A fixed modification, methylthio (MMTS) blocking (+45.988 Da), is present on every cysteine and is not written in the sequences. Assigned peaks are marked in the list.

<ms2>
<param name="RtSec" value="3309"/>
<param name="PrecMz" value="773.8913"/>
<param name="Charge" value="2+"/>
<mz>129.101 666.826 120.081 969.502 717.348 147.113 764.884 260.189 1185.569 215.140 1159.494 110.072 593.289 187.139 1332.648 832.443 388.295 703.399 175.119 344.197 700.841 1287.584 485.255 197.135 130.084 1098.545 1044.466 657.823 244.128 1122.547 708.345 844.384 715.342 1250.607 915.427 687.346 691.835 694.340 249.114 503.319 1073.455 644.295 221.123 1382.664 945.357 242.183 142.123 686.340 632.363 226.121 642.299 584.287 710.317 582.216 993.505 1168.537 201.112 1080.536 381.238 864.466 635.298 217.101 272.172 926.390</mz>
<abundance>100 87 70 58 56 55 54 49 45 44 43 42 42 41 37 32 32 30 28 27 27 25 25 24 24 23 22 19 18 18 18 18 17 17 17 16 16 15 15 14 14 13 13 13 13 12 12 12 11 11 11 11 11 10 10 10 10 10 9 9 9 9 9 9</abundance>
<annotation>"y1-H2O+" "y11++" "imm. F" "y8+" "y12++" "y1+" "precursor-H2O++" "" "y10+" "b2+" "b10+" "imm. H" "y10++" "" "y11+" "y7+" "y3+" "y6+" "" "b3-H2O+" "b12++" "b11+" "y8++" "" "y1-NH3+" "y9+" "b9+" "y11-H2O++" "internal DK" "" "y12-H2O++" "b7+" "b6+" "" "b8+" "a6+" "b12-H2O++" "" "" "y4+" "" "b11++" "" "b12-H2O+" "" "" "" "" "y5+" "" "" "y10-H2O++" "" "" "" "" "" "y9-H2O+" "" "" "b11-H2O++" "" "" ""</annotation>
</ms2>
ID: LTFSEHEAEDKLK (confident, 99%)
Modifications: none; Molecular formula: C68H107N17O24; Precursor error: +0.4 ppm; Backbone bonds with an ion: 12 of 12; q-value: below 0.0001; Measured neutral mass: 1545.768 Da; Residues the ladder does not order: none

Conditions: The sample comes from Gallus gallus. Recorded for this sample: strain: specific-pathogen-free White Leghorn; material: spleen; time: 4 days post-infection. Enzymatic digestion was performed using trypsin. Spectra were acquired on Q Exactive.